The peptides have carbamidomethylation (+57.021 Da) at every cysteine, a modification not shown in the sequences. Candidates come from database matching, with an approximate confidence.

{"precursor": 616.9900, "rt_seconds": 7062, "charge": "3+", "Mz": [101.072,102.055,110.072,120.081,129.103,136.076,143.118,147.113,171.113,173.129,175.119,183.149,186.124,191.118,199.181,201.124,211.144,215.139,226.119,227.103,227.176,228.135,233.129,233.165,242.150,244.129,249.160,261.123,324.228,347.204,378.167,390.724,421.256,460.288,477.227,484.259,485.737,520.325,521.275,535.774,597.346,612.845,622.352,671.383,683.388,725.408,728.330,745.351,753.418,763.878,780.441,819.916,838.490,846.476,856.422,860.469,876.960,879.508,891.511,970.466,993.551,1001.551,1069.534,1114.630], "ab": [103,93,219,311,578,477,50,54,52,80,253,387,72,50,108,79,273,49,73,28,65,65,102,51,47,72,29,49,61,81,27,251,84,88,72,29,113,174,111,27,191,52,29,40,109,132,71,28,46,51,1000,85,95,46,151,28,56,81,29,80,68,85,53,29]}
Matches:
* PLLCEDKNVPYVFVR (strong, 90%)
PTMs: only the fixed ones; Calculated monoisotopic mass: 1847.9604 Da; Matched intensity: 61%; Bond coverage: 11 of 14; From protein: NHP2-like protein 1 (SNU13, P55769); Location: 70-84; Residues the ladder does not order: P1-L2, E5-D6, F13-V14
Peak labels: {"175.119": "y(1)", "421.256": "y(3)", "520.325": "y(4)", "683.388": "y(5)", "780.441": "y(6)", "390.724": "y(6)²⁺", "879.508": "y(7)", "993.551": "y(8)", "819.916": "y(13)²⁺", "211.144": "b(2)", "324.228": "b(3)", "484.259": "b(4)", "728.330": "b(6)", "856.422": "b(7)", "970.466": "b(8)", "485.737": "b(8)²⁺", "1069.534": "b(9)", "477.227": "b(8)-NH3²⁺", "183.149": "a(2)", "199.181": "int(LL-CO)", "227.176": "int(LL)", "233.129": "int(PY-CO)", "244.129": "int(DK)", "261.123": "int(PY)", "102.055": "imm. E", "120.081": "imm. F", "136.076": "imm. Y"}

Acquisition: The material is from Homo sapiens. Conditions of this sample: strain: K562; material: nuclear fraction; extract: total protein; method: nanoLC-MS/MS Q Exactive Plus, data-dependent. Fragment ions were generated by HCD.